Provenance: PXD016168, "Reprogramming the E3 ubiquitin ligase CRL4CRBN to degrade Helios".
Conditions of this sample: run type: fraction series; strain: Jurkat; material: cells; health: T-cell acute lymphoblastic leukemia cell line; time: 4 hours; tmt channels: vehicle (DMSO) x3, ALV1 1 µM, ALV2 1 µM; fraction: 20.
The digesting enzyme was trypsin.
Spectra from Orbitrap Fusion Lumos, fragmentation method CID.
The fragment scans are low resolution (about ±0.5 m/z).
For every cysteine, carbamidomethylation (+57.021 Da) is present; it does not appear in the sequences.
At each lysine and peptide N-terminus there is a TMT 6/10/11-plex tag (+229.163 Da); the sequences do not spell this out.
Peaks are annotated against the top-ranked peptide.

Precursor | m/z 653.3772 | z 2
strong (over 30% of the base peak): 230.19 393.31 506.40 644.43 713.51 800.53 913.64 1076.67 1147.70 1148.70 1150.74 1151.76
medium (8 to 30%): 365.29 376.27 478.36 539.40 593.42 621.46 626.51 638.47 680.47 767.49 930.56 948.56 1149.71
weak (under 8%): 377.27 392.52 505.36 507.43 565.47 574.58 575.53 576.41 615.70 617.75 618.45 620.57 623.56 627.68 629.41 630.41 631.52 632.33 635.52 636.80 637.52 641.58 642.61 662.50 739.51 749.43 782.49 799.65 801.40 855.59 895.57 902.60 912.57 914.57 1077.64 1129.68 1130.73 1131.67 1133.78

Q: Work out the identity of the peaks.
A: 376.27 y1 +K, 539.40 y2 +Y, 626.51 y3 +S, 713.51 y4 +S, 800.53 y5 +S, 913.64 y6 +I, 393.31 b1 +Y, 506.40 b2 +I, 593.42 b3 +S, 680.47 b4 +S, 767.49 b5 +S, 930.56 b6 +Y, 782.49 y5-H2O, 895.57 y6-H2O, 662.50 b4-H2O, 749.43 b5-H2O, 912.57 b6-H2O, 365.29 a1, 478.36 a2, 565.47 a3, 902.60 a6, 644.43 p-H2O++, 377.27 y1 M+1, 507.43 b2 M+1, 627.68 y3 M+1, 801.40 y5 M+1, 914.57 y6 M+1

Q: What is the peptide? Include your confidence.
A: YISSSYK
Match probability: 99%
Close rivals: n/a

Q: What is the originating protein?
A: ATP-dependent RNA helicase DDX54 (DDX54, Q8TDD1), residues 758 to 764.

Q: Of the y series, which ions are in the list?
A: y1, y2, y3, y4, y5 and y6.

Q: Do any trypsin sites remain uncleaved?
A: No missed cleavages.

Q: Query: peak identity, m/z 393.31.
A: m/z 393.31 is assigned as b1, that is, the first residue (Y), charge 1+.